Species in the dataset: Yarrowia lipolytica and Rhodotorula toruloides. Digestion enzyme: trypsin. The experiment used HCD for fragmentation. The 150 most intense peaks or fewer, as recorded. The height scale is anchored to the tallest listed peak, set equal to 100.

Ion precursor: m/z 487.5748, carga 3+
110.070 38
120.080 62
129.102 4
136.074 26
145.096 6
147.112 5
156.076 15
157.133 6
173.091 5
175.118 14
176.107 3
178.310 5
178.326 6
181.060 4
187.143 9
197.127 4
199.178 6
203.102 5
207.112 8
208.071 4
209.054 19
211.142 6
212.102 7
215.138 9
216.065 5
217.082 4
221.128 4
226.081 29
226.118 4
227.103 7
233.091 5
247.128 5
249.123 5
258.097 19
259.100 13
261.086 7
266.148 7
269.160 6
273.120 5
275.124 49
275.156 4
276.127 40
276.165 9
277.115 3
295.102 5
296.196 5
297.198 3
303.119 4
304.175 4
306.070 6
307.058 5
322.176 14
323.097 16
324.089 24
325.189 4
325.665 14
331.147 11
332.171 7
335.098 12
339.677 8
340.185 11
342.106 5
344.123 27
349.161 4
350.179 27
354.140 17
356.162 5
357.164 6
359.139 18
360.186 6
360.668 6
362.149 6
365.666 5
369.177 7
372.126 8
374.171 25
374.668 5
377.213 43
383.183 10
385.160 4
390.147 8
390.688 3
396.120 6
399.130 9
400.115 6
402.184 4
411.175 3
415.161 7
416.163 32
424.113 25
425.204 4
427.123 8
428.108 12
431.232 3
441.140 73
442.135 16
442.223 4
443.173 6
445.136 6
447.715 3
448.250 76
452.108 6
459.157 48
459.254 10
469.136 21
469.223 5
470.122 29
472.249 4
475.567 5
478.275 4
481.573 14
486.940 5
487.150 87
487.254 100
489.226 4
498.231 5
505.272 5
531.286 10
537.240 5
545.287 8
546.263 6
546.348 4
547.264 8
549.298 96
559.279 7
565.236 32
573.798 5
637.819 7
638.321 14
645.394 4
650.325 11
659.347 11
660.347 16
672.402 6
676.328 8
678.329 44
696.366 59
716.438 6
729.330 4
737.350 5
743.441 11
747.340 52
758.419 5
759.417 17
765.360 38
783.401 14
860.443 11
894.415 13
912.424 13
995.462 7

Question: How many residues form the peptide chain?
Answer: Peptide length = 13 residues.

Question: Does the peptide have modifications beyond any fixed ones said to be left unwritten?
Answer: No.

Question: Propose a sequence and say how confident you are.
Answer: TDHPNLSFTATTR (prob. 0.99)

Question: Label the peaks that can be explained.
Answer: y1 at 175.118, y2 at 276.165, y3 at 377.213, y4 at 448.250, y5 at 549.298, y5^2 at 275.156, y6 at 696.366, y7 at 783.401, b2 at 217.082, b3 at 354.140, b5 at 565.236, b6 at 678.329, b7 at 765.360, b7^2 at 383.183, b8 at 912.424, y3-17 at 360.186, y4-17 at 431.232, y5-18 at 531.286, y5-18^2 at 266.148, y6-18^2 at 339.677, y10-18^2 at 545.287, b6-17^2 at 331.147, b7-18 at 747.340, b7-18^2 at 374.171, b7-17^2 at 374.668, b8-18 at 894.415, b8-18^2 at 447.715, b9-18 at 995.462, b9-18^2 at 498.231, a5 at 537.240, a6 at 650.325, p-18^3 at 481.573, internal TA-28 at 145.096, internal TA at 173.091, internal TT at 203.102, internal PN at 212.102, internal FT-28 at 221.128, internal FT at 249.123, internal PNL at 325.189, internal HPN at 349.161, H immonium at 110.070, F immonium at 120.080

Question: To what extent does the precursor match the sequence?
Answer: Error -2.0 ppm vs. calculated m/z 487.5758.

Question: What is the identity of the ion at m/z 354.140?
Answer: The ion observed at m/z 354.140 is b3. It represents the first 3 residues (TDH), charge 1+.

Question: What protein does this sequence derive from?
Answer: Uncharacterized protein (FGENESH: predicted gene_10.252, A0A0K3CIR1, Rhodotorula toruloides), residues 57 to 69.